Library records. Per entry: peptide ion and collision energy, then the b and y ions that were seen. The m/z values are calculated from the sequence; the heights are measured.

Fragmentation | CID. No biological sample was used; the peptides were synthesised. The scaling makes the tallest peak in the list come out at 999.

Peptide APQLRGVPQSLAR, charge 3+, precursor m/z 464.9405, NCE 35
169.097|233 "b2"; 175.119|56 "y1"; 180.124|3 "y3^2+"; 223.640|8 "y4^2+"; 246.156|13 "y2"
283.674|19 "b5^2+"; 297.156|22 "b3"; 312.185|27 "b6^2+"; 336.195|593 "y6^2+"; 359.240|39 "y3"
361.719|354 "b7^2+"; 385.730|21 "y7^2+"; 410.240|47 "b4"; 410.245|47 "b8^2+"; 414.240|16 "y8^2+"
446.272|307 "y4"; 474.275|33 "b9^2+"; 492.291|30 "y9^2+"; 548.833|107 "y10^2+"; 566.341|25 "b5"
574.331|56 "y5"; 574.333|56 "b11^2+"; 609.851|33 "b12^2+"; 612.862|999 "y11^2+"; 623.362|43 "b6"
661.389|36 "y12^2+"; 671.383|342 "y6"; 722.431|286 "b7"; 770.452|4 "y7"; 819.484|1 "b8"
827.473|4 "y8"; 1034.574|2 "b10"

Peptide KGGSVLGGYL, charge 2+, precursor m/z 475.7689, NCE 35
132.102|1 "y1"; 186.124|5 "b2"; 215.126|2 "b5^2+"; 243.145|14 "b3"; 271.668|1 "b6^2+"
295.165|291 "y2"; 300.179|4 "b7^2+"; 330.177|22 "b4"; 352.187|54 "y3"; 409.208|305 "y4"
429.246|222 "b5"; 522.292|217 "y5"; 542.330|609 "b6"; 599.351|166 "b7"; 621.361|22 "y6"
656.373|637 "b8"; 708.393|13 "y7"; 765.414|8 "y8"; 819.436|999 "b9"; 822.436|9 "y9"

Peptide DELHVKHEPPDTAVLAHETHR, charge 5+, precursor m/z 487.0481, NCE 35
175.119|25 "y1"; 181.428|16 "y4^3+"; 207.116|8 "y3^2+"; 227.114|3 "y5^3+"; 245.077|49 "b2"
248.114|1 "b4^2+"; 250.793|5 "y6^3+"; 271.638|10 "y4^2+"; 288.488|73 "y7^3+"; 297.648|2 "b5^2+"
312.178|17 "y2"; 321.510|226 "y8^3+"; 330.166|4 "b8^3+"; 340.167|141 "y5^2+"; 345.189|50 "y9^3+"
358.161|19 "b3"; 361.695|10 "b6^2+"; 375.686|446 "y6^2+"; 394.868|35 "b10^3+"; 413.226|40 "y3"
417.214|3 "y11^3+"; 430.225|17 "b7^2+"; 432.228|999 "y7^2+"; 433.211|245 "b11^3+"; 449.565|21 "y12^3+"
466.893|237 "b12^3+"; 481.762|153 "y8^2+"; 481.916|153 "y13^3+"; 494.746|46 "b8^2+"; 495.220|46 "b4"
517.281|145 "y9^2+"; 523.595|52 "b14^3+"; 542.268|71 "y4"; 543.272|311 "b9^2+"; 561.290|21 "b15^3+"
567.804|61 "y10^2+"; 570.617|9 "y15^3+"; 591.799|10 "b10^2+"; 594.288|14 "b5"; 613.315|40 "y16^3+"
625.318|32 "y11^2+"; 630.655|11 "b17^3+"; 646.338|3 "y17^3+"; 649.312|152 "b11^2+"; 673.669|37 "b18^3+"
673.844|37 "y12^2+"; 679.327|47 "y5"; 692.024|46 "y18^3+"; 699.836|294 "b12^2+"; 707.352|2 "b19^3+"
722.371|16 "y13^2+"; 722.383|16 "b6"; 735.355|440 "b13^2+"; 750.364|51 "y6"; 772.733|1 "y20^3+"
784.889|99 "b14^2+"; 786.892|4 "y14^2+"; 841.431|3 "b15^2+"; 855.421|1 "y15^2+"; 859.442|2 "b7"
863.448|2 "y7"; 962.517|1 "y8"; 988.485|4 "b8"; 1033.554|1 "y9"; 1297.617|1 "b11"